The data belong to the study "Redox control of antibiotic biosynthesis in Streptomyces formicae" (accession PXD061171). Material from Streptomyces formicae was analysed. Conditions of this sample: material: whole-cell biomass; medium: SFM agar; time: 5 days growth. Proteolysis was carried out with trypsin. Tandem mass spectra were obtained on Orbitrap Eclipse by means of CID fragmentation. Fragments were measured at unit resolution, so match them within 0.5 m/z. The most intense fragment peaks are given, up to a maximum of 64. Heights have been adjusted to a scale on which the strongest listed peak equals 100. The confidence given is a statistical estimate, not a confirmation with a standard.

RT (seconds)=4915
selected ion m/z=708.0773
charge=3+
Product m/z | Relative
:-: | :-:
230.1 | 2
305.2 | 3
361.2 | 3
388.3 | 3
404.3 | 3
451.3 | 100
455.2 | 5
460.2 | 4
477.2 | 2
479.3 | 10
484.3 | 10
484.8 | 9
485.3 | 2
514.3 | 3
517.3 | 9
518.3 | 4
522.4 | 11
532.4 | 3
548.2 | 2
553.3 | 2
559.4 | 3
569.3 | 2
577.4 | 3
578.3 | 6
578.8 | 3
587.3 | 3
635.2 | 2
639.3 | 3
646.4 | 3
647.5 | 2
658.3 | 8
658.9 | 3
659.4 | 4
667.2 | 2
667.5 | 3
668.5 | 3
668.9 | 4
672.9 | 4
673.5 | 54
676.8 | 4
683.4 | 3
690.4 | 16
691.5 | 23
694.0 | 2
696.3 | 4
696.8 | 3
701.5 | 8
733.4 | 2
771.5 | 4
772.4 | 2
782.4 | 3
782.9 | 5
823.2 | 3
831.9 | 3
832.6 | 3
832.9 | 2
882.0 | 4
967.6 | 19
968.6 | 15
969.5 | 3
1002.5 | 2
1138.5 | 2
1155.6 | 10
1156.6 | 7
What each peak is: 361.2 y3, 404.3 b1, 460.2 y4, 484.3 y9(2+), 517.3 b2, 518.3 b2 M+1, 559.4 y5, 569.3 b9-18(2+), 578.3 b9(2+), 658.3 y6, 673.5 a4, 701.5 b4, 771.5 y7, 772.4 y7 M+1, 782.4 b13(2+), 967.6 y9, 1155.6 b9, 1156.6 b9 M+1
Peptide candidates:
1) [TMTpro]-VLPSPDGGQPVIVVVGER (prob. 90%)
Mods: a TMTpro tag on the N-terminus
Calculated monoisotopic mass: 2121.2118 Da
Precursor error: -0.8 ppm
Matched intensity: 35%
Bond coverage: 9 of 17
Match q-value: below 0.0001
Source protein: uroporphyrinogen-III C-methyltransferase (KY5_4542, A0A291QCP5)
Taxon: Streptomyces formicae
Order not shown by the fragments: P3-S4, P5-Q9, P10-V11, G16-R18